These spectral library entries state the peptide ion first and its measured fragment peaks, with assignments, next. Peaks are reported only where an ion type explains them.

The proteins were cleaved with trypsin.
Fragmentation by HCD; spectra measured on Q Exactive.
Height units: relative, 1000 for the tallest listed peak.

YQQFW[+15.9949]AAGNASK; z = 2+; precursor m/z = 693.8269
#1 101.072: 239 (Imm-Q)
#2 120.081: 203 (Imm-F)
#3 129.066: 33 (int. AG)
#4 129.102: 72 (y1-H2O)
#5 130.087: 35 (y1-NH3)
#6 136.076: 825 (Imm-Y)
#7 147.113: 70 (y1)
#8 234.145: 65 (y2)
#9 248.140: 91 (int. QF-CO)
#10 257.125: 60 (int. QQ)
#11 264.134: 39 (a2)
#12 275.103: 169 (b2-NH3)
#13 276.134: 94 (int. QF)
#14 292.129: 697 (b2)
#15 305.183: 55 (y3)
#16 401.696: 33 (y8-H2O++)
#17 403.159: 78 (b3-NH3)
#18 420.188: 442 (b3)
#19 476.248: 176 (y5)
#20 530.257: 45 (y6-NH3)
#21 539.262: 125 (y10-H2O++)
#22 547.284: 244 (y6)
#23 567.256: 119 (b4)
#24 603.289: 77 (y11-H2O++)
#25 618.322: 235 (y7)
#26 684.819: 33 (prec-H2O++)
#27 802.384: 1000 (y8-H2O)
#28 820.394: 142 (y8)
#29 949.453: 106 (y9-H2O)
#30 967.463: 261 (y9)
#31 1077.511: 60 (y10-H2O)
#32 1078.497: 146 (y10-NH3)
#33 1095.524: 257 (y10)
Confidence in the match: 90%

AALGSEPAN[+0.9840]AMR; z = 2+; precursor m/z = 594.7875
#1 84.045: 144 (Imm-E-H2O)
#2 86.097: 1000 (Imm-L/I)
#3 102.055: 102 (Imm-E)
#4 115.087: 85 (a2)
#5 143.082: 90 (b2)
#6 157.108: 81 (y1-H2O)
#7 158.093: 99 (y1-NH3)
#8 175.119: 548 (y1)
#9 377.193: 102 (y3)
#10 492.219: 86 (y4)
#11 660.312: 365 (y6)
#12 789.357: 83 (y7)
#13 876.389: 104 (y8)
#14 933.411: 239 (y9)
Confidence in the match: 98%

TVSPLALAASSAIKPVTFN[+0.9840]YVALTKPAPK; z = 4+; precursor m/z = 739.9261
#1 282.182: 411 (int. PLA)
#2 288.156: 396 (b3)
#3 298.177: 534 (y3-NH3)
#4 412.258: 486 (y4)
#5 601.842: 950 (y11++)
#6 641.401: 405 (y6)
#7 668.140: 336 (y26++++)
#8 668.393: 585 (y26++++ iso1)
#9 754.487: 436 (y7)
#10 823.962: 721 (y15++)
#11 825.524: 1000 (y8)
#12 888.011: 335 (y16++)
#13 924.590: 603 (y9)
#14 1023.594: 338 (y19++)
#15 1067.104: 557 (y20++)
#16 1087.657: 356 (y10)
#17 1102.622: 684 (y21++)
#18 1138.142: 735 (y22++)
#19 1194.680: 395 (y23++)
#20 1202.682: 758 (y11)
#21 1646.917: 452 (y15)
Confidence in the match: 98%